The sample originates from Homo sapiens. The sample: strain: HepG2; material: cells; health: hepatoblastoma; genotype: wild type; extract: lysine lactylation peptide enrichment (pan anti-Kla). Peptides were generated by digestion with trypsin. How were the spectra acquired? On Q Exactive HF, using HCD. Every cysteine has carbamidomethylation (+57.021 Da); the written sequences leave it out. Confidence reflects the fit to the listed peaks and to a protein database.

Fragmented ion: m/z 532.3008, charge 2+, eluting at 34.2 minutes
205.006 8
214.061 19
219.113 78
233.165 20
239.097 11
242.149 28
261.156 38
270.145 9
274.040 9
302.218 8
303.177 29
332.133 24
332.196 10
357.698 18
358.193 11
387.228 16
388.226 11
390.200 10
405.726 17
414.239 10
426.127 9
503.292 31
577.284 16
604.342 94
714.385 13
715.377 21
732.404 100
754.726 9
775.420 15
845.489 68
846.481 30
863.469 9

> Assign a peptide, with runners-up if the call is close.
AFLQTK(lac)GAR (confidence 90%)

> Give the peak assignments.
303.177 y3, 503.292 y4, 604.342 y5, 732.404 y6, 845.489 y7, 219.113 b2, 332.196 b3, 714.385 y6-H2O, 715.377 y6-NH3, 357.698 y6-H2O^2+, 358.193 y6-NH3^2+, 414.239 y7-H2O^2+, 242.149 int. LQ

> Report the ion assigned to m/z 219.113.
That's b2 at m/z 219.113, in other words the first 2 residues (AF), charge 1+.

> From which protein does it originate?
Zinc finger and BTB domain-containing protein 7B (ZBTB7B, O15156), residues 207 to 215.